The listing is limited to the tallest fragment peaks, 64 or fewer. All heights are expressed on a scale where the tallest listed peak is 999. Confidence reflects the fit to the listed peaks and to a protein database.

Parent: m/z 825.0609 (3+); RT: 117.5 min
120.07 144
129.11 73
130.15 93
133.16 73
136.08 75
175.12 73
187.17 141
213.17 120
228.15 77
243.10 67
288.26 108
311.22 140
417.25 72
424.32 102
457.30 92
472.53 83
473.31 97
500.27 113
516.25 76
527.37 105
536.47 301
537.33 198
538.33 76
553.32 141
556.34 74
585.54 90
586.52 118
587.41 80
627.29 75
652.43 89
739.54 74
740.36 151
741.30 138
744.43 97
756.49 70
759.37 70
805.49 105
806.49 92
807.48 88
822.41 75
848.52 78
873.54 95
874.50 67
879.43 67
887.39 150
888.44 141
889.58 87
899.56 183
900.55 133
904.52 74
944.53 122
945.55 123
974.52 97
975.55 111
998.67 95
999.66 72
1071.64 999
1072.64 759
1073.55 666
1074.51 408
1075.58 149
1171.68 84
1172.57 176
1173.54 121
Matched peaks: immonium F = 120.07; y1 = 175.12; y2 = 288.26; y3 = 417.25; y4 = 516.25; y9++ = 536.47; b5 = 627.29; b11++ = 652.43; b6 = 740.36; y6 = 744.43; y13-H2O++ = 756.49; y7 = 873.54; y7 M+1 = 874.50; b7 = 887.39; b8 = 944.53; y8 = 974.52; y9 = 1071.64; y9 M+1 = 1072.64; b10 = 1172.57; b10 M+1 = 1173.54
Sequence: HNMEDLFGEVMVPTEEVVEIR (high)
Elemental formula: C107H169N27O36S2
Theoretical neutral mass: 2472.1665 Da
Precursor error: -2.3 ppm
Intensity explained: 42%
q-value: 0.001

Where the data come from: Protein digestion was performed with trypsin. Mass spectrometer Orbitrap Fusion, fragmentation HCD. Fragment tolerance: 0.5 m/z.